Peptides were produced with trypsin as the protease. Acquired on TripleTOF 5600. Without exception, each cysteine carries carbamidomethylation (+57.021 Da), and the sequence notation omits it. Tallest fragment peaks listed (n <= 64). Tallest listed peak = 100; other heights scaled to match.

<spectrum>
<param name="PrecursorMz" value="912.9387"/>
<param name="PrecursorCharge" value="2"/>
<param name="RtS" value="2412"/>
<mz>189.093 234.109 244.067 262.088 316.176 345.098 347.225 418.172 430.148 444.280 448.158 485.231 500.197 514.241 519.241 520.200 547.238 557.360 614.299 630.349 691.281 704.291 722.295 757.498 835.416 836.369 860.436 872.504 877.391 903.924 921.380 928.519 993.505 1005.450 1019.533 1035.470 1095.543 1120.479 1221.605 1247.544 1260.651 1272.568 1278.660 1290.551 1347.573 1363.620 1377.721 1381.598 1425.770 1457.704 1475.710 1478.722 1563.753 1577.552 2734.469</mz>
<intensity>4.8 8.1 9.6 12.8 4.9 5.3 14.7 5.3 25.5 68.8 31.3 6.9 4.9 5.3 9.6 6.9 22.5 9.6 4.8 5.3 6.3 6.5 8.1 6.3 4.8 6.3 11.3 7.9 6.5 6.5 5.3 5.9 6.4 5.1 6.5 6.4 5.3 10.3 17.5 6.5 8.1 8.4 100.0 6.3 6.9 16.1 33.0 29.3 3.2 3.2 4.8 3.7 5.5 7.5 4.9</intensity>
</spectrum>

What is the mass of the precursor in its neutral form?
Computed: 1823.863 Da. Method: (m/z − 1.00728) × 2.

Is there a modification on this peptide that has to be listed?
Modifications to report: none.

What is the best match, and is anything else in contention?
CTWVGSDFDSLIPSLK
Probability: 99%

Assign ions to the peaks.
244.067: b2-H2O+; 262.088: b2+; 347.225: y3+; 430.148: b3-H2O+; 444.280: y4+; 448.158: b3+; 519.241: a4+; 547.238: b4+; 557.360: y5+; 691.281: b6+; 757.498: y7+; 872.504: y8+; 903.924: parent-H2O++; 1019.533: y9+; 1221.605: y11+; 1260.651: y12-H2O+; 1278.660: y12+; 1363.620: b12-H2O+; 1377.721: y13+; 1381.598: b12+; 1563.753: y14+

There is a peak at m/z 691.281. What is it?
Assignment for m/z 691.281: b6+, i.e. the first 6 residues (CTWVGS), charge 1+.

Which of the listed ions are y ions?
y3, y4, y5, y7, y8, y9, y11, y12, y13 and y14.

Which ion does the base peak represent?
The peak at m/z 1278.660 is assigned to y12+, which represents the last 12 residues (GSDFDSLIPSLK), charge 1+.